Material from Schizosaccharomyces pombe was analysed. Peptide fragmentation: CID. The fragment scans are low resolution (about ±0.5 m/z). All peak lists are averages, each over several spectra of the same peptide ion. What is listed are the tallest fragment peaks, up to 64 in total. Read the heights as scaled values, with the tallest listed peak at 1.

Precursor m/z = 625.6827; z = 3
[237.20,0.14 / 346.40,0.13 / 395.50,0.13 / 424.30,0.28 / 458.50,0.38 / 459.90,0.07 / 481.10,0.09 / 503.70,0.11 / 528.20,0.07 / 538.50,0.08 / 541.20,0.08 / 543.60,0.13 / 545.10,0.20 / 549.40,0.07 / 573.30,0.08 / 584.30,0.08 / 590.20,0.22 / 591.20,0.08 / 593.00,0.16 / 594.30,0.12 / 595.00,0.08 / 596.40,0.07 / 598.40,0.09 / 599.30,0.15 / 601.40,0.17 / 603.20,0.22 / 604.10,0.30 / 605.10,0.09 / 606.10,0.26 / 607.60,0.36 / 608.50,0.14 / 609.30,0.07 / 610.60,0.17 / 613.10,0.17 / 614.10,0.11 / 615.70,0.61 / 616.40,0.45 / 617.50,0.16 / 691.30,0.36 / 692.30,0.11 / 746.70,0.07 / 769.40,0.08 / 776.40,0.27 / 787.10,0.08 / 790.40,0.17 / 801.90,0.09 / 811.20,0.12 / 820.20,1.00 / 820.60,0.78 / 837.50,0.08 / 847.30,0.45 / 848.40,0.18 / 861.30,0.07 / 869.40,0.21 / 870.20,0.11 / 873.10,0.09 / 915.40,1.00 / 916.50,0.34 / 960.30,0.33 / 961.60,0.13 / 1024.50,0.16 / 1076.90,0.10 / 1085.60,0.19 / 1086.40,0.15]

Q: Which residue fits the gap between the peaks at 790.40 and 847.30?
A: Observed 56.90, residue mass 57.02, matched to glycine (G).

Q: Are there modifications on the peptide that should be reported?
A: The answer is no.

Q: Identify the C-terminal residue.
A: Lysine, symbol K.

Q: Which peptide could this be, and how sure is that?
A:
- HVSPAGAAVGLPLSDVEKK - confident

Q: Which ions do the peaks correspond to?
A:
mz,ion
915.40,y8
820.20,y17(2+)
847.30,b10
691.30,b8
916.50,y8 13C
960.30,b11
424.30,b10(2+)
776.40,y16(2+)
869.40,y18(2+)
1085.60,y10
848.40,b10 13C
790.40,b9
593.00,y11(2+)
1086.40,y10 13C
237.20,b2
346.40,b8(2+)
395.50,b9(2+) or y11(3+)
543.60,y10(2+)
481.10,b11(2+)
549.40,b6

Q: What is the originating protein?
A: Bifunctional purine biosynthesis protein ade10 (ade10, O74928), residues 260 to 278.

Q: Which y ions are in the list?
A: y8, y10, y11, y16, y17 and y18.

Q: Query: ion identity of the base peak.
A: The m/z 915.40 peak is y8, meaning the last 8 residues (PLSDVEKK), charge 1+.